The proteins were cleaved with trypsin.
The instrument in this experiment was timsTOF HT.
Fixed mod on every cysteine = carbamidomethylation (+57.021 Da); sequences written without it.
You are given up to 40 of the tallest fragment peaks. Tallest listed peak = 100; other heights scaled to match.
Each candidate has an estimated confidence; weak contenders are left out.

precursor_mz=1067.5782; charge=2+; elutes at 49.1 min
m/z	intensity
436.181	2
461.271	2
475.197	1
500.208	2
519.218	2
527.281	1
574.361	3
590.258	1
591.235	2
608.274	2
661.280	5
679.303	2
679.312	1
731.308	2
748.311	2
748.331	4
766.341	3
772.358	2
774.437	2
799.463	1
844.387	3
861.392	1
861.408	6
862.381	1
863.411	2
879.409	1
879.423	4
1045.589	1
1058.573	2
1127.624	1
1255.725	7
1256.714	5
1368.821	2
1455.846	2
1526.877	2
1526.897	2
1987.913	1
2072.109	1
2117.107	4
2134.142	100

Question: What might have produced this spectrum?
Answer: YGNTTAASIPIALSEAIEKGK
Conf.: very strong, 99%

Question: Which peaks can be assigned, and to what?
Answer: 436.181 b(4); 461.271 y(4); 519.218 b(5)-H2O; 574.361 y(5); 590.258 b(6)-H2O; 591.235 b(6)-NH3; 608.274 b(6); 679.303 b(7); 748.331 b(8)-H2O; 766.341 b(8); 774.437 y(7); 799.463 y(16)++; 861.408 b(9)-H2O; 862.381 b(9)-NH3; 879.423 b(9); 1045.589 y(10); 1058.573 p-H2O++; 1255.725 y(12); 1368.821 y(13); 1455.846 y(14); 1526.877 y(15); 2134.142 p